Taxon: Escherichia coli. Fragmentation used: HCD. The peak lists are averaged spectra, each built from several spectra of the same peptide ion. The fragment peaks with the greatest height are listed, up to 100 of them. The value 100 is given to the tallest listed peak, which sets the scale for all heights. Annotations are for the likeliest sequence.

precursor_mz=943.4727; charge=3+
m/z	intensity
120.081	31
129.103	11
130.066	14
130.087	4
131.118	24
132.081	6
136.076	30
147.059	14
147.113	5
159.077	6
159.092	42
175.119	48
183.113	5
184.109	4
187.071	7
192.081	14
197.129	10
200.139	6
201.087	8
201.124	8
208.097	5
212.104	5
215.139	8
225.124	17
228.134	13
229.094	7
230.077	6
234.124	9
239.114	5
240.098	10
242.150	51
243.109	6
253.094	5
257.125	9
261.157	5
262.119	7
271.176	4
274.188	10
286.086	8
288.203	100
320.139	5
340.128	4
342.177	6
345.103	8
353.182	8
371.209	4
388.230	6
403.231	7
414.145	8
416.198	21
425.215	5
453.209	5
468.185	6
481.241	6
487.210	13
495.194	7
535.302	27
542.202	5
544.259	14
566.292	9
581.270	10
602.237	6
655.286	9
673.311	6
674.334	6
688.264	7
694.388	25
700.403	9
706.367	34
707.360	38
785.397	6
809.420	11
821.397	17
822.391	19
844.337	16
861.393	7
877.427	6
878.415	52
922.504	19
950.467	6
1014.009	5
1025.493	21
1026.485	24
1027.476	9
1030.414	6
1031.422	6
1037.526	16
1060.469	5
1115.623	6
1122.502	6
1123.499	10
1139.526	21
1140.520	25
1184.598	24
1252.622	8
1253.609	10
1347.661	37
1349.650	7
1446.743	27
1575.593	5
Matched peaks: 175.119 y1+; 288.203 y2+; 403.231 y3+; 566.292 y4+; 694.388 y5+; 809.420 y6+; 922.504 y7+; 1037.526 y8+; 1184.598 y9+; 1347.661 y10+; 674.334 y10++; 1446.743 y11+; 242.150 b2+; 416.198 b3+; 544.259 b4+; 785.397 b6+; 271.176 y2-NH3+; 1014.009 y16-NH3++; 1349.650 y21-NH3++; 225.124 b2-NH3+; 655.286 b5-NH3+; 342.177 int NNI; 120.081 imm(F); 136.076 imm(Y)
Best candidate: LQM[Carbamyl]QQLQQNNIVYFDLDKYDIR [99%]
Modifications: carbamylation on M3
Chemical formula: C125H194N34O39S
Share of listed intensity explained: 39%
Cleavages seen: 15 of 21
Residues the ladder does not order: L1-Q2, Q5-L6, Q7-I11